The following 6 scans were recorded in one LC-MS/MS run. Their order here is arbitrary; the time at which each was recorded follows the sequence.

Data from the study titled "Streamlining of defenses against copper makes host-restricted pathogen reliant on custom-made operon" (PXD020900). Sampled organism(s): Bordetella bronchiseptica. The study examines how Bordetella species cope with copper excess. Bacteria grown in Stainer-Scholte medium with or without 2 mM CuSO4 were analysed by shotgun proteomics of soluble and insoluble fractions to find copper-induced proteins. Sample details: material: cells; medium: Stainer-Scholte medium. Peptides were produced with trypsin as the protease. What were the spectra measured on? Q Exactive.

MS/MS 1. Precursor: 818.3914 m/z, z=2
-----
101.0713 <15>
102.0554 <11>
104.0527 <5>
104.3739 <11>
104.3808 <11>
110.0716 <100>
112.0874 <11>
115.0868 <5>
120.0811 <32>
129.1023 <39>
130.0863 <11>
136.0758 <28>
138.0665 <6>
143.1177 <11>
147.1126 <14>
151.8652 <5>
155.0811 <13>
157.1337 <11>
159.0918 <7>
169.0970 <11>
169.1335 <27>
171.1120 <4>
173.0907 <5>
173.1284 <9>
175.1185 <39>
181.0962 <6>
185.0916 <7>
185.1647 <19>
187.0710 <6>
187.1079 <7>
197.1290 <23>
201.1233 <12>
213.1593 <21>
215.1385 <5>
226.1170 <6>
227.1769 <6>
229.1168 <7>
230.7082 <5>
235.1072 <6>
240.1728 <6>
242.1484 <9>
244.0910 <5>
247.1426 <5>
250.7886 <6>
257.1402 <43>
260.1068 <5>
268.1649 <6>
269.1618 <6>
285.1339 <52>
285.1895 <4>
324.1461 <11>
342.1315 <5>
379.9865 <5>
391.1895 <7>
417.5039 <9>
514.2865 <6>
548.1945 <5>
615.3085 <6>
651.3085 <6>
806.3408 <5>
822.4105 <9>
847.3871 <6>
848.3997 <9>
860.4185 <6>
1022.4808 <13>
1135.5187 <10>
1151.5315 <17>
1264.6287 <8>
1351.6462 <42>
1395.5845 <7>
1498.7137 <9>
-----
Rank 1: HFSIEAELSFNGER
Confidence: secure, 99%
Competing matches: none
Fragment matches: 175.1185: y1 | 822.4105: y7 | 1022.4808: y9 | 1151.5315: y10 | 1351.6462: y12 | 1498.7137: y13 | 285.1339: b2 | 257.1402: a2 | 102.0554: Imm-E | 110.0716: Imm-H | 112.0874: Imm-R-NH3 | 120.0811: Imm-F
tR = 161.8 min

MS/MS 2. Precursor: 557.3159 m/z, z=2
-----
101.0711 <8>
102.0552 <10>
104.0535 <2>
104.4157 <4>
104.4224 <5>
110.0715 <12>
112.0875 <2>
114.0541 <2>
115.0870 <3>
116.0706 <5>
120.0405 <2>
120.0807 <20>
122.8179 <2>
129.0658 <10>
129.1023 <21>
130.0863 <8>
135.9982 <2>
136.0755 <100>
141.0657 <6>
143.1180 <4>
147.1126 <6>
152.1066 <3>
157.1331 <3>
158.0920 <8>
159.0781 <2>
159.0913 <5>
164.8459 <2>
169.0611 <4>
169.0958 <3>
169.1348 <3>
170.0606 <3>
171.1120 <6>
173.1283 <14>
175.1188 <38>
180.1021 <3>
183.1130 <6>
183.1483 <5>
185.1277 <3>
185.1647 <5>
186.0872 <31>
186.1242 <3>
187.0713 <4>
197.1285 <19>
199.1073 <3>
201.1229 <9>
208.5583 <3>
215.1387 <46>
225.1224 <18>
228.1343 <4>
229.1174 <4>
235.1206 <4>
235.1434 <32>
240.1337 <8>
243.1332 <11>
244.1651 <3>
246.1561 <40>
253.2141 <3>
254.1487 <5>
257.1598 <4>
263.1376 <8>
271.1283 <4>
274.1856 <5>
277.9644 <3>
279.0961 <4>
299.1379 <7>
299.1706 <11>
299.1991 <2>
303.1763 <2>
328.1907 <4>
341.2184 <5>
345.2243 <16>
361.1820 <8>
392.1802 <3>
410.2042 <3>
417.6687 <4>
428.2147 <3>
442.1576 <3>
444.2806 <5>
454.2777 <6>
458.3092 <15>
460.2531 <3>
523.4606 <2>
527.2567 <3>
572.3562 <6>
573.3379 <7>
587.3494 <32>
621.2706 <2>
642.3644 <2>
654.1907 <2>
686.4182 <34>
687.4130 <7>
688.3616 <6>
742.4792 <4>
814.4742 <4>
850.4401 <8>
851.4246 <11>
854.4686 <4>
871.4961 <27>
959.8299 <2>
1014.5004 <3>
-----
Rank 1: ELGQVEIAVR
Confidence: secure, 99%
Competing matches: none
Fragment matches: 175.1188: y1 | 274.1856: y2 | 345.2243: y3 | 458.3092: y4 | 587.3494: y5 | 686.4182: y6 | 814.4742: y7 | 871.4961: y8 | 243.1332: b2 | 428.2147: b4 | 158.0920: y1-NH3 | 257.1598: y2-NH3 | 854.4686: y8-NH3 | 225.1224: b2-H2O | 410.2042: b4-H2O | 102.0552: a1 | 215.1387: a2 | 299.1706: internal LGQ | 101.0711: Imm-Q | 112.0875: Imm-R-NH3
tR = 127.1 min

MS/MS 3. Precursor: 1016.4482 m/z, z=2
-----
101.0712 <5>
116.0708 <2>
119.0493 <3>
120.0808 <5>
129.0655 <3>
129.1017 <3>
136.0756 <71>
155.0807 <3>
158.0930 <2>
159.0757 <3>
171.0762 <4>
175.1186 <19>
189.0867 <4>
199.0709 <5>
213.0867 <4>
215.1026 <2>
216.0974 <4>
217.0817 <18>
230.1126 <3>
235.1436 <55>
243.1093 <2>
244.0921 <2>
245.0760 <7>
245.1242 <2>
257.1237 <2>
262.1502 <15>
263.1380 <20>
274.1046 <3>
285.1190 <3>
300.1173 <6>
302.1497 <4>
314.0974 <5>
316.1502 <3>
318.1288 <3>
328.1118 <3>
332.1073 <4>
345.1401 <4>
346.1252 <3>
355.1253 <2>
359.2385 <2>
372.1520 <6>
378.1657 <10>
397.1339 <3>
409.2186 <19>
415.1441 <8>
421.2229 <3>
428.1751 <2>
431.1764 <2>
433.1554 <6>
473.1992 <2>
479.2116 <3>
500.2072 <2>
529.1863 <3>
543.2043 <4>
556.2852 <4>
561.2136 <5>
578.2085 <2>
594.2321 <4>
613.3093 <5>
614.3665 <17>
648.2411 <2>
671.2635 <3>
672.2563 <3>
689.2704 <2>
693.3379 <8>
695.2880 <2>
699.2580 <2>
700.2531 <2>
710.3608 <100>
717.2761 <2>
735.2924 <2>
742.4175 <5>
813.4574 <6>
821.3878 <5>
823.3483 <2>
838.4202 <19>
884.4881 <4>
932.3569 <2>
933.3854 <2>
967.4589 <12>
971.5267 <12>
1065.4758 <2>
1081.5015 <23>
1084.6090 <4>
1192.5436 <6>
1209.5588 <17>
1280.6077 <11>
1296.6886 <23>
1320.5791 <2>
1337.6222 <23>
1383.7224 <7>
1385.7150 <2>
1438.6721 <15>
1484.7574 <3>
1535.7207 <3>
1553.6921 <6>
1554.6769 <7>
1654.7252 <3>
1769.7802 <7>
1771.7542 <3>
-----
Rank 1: YVDTDTGAQNEQPGFFSR
Confidence: probable, 90%
Competing matches: none
Fragment matches: 175.1186: y1 | 262.1502: y2 | 409.2186: y3 | 556.2852: y4 | 613.3093: y5 | 710.3608: y6 | 838.4202: y7 | 967.4589: y8 | 1081.5015: y9 | 1209.5588: y10 | 1280.6077: y11 | 1337.6222: y12 | 1438.6721: y13 | 1553.6921: y14 | 1654.7252: y15 | 1769.7802: y16 | 263.1380: b2 | 378.1657: b3 | 479.2116: b4 | 594.2321: b5 | 695.2880: b6 | 823.3483: b8 | 158.0930: y1-NH3 | 693.3379: y6-NH3 | 821.3878: y7-NH3 | 1192.5436: y10-NH3 | 1320.5791: y12-NH3 | 245.1242: b2-H2O | 933.3854: b9-H2O | 235.1436: a2 | 129.0655: internal GA | 155.0807: internal PG | 159.0757: internal TG | 189.0867: internal DT-CO | 199.0709: internal DT-H2O | 215.1026: internal VD | 216.0974: internal NE-CO | 217.0817: internal DT | 230.1126: internal TGA | 243.1093: internal QN | 244.0921: internal NE | 257.1237: internal GAQ | 274.1046: internal DTG | 300.1173: internal TDT-H2O | 302.1497: internal PGF | 314.0974: internal DTD-H2O | 316.1502: internal VDT | 318.1288: internal TDT | 332.1073: internal DTD | 345.1401: internal DTGA | 372.1520: internal QNE | 431.1764: internal VDTD | 500.2072: internal QNEQ | 101.0712: Imm-Q | 120.0808: Imm-F | 136.0756: Imm-Y
Looks chimeric with: DETSNTSPDISAAQPASALR, 2+, precursor 1015.98. Ions: 245.0760: b2 | 346.1252: b3 | 359.2385: y3 | 433.1554: b4 | 648.2411: b6 | 742.4175: y7 | 813.4574: y8 | 884.4881: y9 | 971.5267: y10 | 1084.6090: y11 | 1296.6886: y13 | 1383.7224: y14
tR = 139.5 min

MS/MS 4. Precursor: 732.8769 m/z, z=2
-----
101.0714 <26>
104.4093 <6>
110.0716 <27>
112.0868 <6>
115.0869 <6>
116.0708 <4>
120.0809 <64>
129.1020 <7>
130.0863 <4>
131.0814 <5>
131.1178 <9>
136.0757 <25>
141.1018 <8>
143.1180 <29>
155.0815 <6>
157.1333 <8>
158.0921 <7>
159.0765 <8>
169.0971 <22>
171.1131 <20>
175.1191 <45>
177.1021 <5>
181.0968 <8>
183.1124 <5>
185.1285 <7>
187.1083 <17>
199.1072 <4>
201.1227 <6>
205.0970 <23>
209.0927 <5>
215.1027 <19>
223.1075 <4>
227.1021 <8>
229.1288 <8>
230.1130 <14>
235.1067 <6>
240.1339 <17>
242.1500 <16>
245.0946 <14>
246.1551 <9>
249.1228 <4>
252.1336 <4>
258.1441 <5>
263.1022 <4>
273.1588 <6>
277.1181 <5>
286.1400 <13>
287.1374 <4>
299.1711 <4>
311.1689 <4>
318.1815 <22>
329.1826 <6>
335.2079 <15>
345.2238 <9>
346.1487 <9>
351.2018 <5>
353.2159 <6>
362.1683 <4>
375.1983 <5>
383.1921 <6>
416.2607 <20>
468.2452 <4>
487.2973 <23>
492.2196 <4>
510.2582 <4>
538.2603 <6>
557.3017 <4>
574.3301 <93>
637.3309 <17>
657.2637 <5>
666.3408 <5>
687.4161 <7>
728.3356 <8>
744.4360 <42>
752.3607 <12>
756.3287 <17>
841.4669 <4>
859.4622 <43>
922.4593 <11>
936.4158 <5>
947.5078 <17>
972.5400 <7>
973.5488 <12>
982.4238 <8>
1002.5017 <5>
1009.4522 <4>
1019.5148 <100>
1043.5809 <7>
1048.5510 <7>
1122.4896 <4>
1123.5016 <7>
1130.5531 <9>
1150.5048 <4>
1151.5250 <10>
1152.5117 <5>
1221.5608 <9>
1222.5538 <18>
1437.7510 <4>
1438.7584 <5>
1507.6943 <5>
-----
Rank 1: FGLQPGLDVYAER
Confidence: secure, 99%
Competing matches: none
Fragment matches: 175.1191: y1 | 375.1983: y3 | 538.2603: y4 | 637.3309: y5 | 752.3607: y6 | 922.4593: y8 | 1019.5148: y9 | 510.2582: y9 2+ | 205.0970: b2 | 318.1815: b3 | 158.0921: y1-NH3 | 287.1374: y2-NH3 | 1130.5531: y10-NH3 | 177.1021: a2 | 286.1400: internal GLD | 299.1711: internal GLQ | 383.1921: internal PGLD | 101.0714: Imm-Q | 112.0868: Imm-R-NH3 | 120.0809: Imm-F | 136.0757: Imm-Y
Looks chimeric with: VDFEQHPEPAALDGISAAVAR, 3+, precursor 731.70. Ions: 215.1027: b2 | 246.1551: y2 | 345.2238: y3 | 362.1683: b3 | 416.2607: y4 | 487.2973: y5 | 574.3301: y6 | 687.4161: y7 | 744.4360: y8 | 756.3287: b6 | 859.4622: y9 | 972.5400: y10 | 982.4238: b8 | 1043.5809: y11 | 1221.5608: b11
tR = 179.2 min

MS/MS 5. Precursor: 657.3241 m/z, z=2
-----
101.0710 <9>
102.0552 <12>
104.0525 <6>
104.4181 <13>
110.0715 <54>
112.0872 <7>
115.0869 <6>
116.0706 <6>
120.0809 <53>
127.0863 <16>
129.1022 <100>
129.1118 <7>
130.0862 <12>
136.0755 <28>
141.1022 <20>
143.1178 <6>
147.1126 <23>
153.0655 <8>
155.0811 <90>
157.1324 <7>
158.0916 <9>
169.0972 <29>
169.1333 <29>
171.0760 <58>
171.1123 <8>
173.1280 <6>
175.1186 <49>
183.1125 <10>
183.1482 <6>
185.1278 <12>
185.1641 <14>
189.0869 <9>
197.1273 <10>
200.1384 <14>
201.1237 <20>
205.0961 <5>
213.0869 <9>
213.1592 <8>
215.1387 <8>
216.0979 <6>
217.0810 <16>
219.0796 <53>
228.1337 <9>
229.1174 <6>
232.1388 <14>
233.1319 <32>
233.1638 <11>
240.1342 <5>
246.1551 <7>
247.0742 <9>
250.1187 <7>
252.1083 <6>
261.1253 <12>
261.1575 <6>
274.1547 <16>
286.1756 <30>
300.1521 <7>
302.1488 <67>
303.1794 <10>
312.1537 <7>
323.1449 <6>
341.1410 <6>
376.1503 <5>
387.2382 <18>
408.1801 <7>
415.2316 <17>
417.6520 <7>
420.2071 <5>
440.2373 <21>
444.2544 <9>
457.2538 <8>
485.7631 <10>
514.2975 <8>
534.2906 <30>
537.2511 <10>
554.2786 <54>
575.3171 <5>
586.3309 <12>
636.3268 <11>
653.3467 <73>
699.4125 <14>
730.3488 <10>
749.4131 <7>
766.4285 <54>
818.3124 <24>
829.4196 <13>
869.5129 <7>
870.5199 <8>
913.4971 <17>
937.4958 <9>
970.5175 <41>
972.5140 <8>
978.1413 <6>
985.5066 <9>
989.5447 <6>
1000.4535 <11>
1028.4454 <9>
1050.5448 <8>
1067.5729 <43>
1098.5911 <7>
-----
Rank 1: DMPGFIVNHAGR
Confidence: secure, 99%
Competing matches: none
Fragment matches: 175.1186: y1 | 232.1388: y2 | 303.1794: y3 | 440.2373: y4 | 554.2786: y5 | 653.3467: y6 | 766.4285: y7 | 913.4971: y8 | 457.2538: y8 2+ | 970.5175: y9 | 485.7631: y9 2+ | 1067.5729: y10 | 534.2906: y10 2+ | 247.0742: b2 | 158.0916: y1-NH3 | 537.2511: y5-NH3 | 636.3268: y6-NH3 | 1050.5448: y10-NH3 | 219.0796: a2 | 302.1488: internal PGF | 323.1449: internal NHA | 415.2316: internal PGFI | 514.2975: internal PGFIV | 104.0525: Imm-M | 110.0715: Imm-H | 112.0872: Imm-R-NH3 | 120.0809: Imm-F | 129.1118: Imm-R
Looks chimeric with: EVNTGILAAPTAR, 2+, precursor 656.86. Ions: 229.1174: b2 | 246.1551: y2 | 444.2544: y4 | 586.3309: y6 | 699.4125: y7 | 869.5129: y9
tR = 124.7 min

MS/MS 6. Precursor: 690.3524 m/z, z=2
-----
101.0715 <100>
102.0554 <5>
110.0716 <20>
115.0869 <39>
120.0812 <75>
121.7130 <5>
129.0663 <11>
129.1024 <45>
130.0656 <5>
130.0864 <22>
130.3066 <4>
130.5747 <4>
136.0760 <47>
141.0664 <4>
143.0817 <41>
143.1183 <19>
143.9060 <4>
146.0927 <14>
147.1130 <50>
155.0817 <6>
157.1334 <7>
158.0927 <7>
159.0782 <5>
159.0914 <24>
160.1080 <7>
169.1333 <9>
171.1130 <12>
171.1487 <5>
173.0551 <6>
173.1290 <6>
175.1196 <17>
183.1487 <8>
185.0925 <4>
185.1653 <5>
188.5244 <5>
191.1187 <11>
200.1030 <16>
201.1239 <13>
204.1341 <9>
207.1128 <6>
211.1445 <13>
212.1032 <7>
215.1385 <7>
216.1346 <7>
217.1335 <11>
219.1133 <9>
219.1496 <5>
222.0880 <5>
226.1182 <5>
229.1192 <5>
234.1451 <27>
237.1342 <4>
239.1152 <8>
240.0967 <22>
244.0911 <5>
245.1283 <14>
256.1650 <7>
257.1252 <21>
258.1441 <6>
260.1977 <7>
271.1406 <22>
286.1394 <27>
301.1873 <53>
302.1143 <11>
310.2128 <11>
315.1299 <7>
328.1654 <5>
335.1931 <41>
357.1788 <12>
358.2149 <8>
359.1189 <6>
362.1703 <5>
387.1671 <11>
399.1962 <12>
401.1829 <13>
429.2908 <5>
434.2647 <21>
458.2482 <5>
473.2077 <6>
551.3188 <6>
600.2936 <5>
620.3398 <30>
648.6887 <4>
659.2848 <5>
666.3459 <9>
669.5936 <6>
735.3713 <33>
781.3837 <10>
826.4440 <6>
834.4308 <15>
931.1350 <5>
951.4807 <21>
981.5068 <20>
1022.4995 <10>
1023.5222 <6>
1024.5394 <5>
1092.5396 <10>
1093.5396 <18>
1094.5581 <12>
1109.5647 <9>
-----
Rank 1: AAQQFVDWVTSK
Confidence: secure, 99%
Competing matches: none
Fragment matches: 147.1130: y1 | 234.1451: y2 | 335.1931: y3 | 434.2647: y4 | 620.3398: y5 | 735.3713: y6 | 834.4308: y7 | 981.5068: y8 | 1109.5647: y9 | 143.0817: b2 | 271.1406: b3 | 399.1962: b4 | 129.1024: y1-H2O | 130.0864: y1-NH3 | 216.1346: y2-H2O | 1092.5396: y9-NH3 | 115.0869: a2 | 362.1703: internal FVD | 401.1829: internal VDW | 101.0715: Imm-Q | 120.0812: Imm-F | 159.0914: Imm-W
tR = 165.2 min